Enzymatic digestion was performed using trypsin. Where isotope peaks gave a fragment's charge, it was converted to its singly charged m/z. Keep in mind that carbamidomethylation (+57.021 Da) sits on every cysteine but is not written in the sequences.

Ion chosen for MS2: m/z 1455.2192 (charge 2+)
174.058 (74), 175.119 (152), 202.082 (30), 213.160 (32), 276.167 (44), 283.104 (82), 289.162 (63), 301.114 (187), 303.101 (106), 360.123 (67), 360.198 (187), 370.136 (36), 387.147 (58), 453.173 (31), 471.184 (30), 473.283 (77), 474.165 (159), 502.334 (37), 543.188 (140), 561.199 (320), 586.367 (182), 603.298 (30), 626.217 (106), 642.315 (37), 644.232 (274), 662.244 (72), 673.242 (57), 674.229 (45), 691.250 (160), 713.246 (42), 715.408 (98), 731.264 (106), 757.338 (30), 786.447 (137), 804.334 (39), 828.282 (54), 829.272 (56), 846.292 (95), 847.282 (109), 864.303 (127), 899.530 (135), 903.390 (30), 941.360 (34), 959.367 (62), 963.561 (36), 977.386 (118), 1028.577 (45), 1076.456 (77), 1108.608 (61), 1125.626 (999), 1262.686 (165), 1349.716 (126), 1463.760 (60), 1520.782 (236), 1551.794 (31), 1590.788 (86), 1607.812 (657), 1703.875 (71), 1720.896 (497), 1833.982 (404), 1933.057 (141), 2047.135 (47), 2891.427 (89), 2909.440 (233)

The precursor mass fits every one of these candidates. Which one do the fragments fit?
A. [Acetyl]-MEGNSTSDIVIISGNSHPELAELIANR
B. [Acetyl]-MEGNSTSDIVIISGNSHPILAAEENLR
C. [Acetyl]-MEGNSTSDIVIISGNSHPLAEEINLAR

Option A: [Acetyl]-MEGNSTSDIVIISGNSHPELAELIANR. A count of matched b and y ions gives 27 for A, 20 for B and 23 for C.

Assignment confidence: confident, 99%
Ions assigned:
b1	174.058
y1	175.119
int(NS)	202.082
int(IV)	213.160
int(EGN-H2O)	283.104
y2	289.162
int(EGN)	301.114
b2	303.101
b3	360.123
y3	360.198
y4	473.283
b4	474.165
b5-H2O	543.188
b5	561.199
y5	586.367
b6-H2O	644.232
b6	662.244
y6	715.408
b7-H2O	731.264
y7	786.447
b8-H2O	846.292
b8-NH3	847.282
b8	864.303
y8	899.530
b9	977.386
y9	1028.577
b10	1076.456
y10-NH3	1108.608
y10	1125.626
y11	1262.686
y12	1349.716
y13	1463.760
y14	1520.782
y15-NH3	1590.788
y15	1607.812
y16-NH3	1703.875
y16	1720.896
y17	1833.982
y18	1933.057
precursor	2909.440